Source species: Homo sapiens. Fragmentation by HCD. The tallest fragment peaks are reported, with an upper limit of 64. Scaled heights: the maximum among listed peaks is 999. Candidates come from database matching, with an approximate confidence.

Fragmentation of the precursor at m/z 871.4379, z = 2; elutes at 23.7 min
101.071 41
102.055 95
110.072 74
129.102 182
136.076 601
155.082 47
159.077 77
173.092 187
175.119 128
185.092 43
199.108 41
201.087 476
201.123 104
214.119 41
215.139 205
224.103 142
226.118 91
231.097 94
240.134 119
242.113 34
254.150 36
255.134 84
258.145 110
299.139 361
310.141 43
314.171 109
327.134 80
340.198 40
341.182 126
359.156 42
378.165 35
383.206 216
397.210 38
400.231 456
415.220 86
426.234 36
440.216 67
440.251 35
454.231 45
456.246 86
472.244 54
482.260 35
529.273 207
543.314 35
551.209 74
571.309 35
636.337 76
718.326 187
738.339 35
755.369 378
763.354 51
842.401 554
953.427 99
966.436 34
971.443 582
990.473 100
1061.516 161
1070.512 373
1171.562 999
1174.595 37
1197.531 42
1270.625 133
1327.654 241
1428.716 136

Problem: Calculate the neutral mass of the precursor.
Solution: Using (m/z − 1.00728) × 2, the mass is 1740.861 Da.

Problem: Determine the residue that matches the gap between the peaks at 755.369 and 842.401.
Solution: With a residue mass of 87.032, serine (S) matches the gap of 87.032.

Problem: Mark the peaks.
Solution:
y1+ +R 175.119
y3+ +PQ 400.231
y4+ +E 529.273
y6+ +PE 755.369
y7+ +S 842.401
y8+ +E 971.443
y9+ +V 1070.512
y10+ +T 1171.562
y11+ +V 1270.625
y12+ +G 1327.654
b2+ +AE 201.087
b3+ +L 314.171
b4+ +T 415.220
b5+ +G 472.244
b6+ +V 571.309
y3-NH3+ 383.206
y6-NH3+ 738.339
y8-H2O+ 953.427
b4-H2O+ 397.210
b5-H2O+ 454.231
a2+ 173.092
a6+ 543.314
int TG 159.077
int SP 185.092
int VT 201.123
int LT 215.139
int PQ 226.118
int TGV-H2O 240.134
int TGV 258.145
imm Q 101.071
imm E 102.055

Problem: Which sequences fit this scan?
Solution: AELTGVTVESPEEPQR
Match probability: 99%

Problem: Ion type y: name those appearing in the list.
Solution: y1, y3, y4, y6, y7, y8, y9, y10, y11 and y12.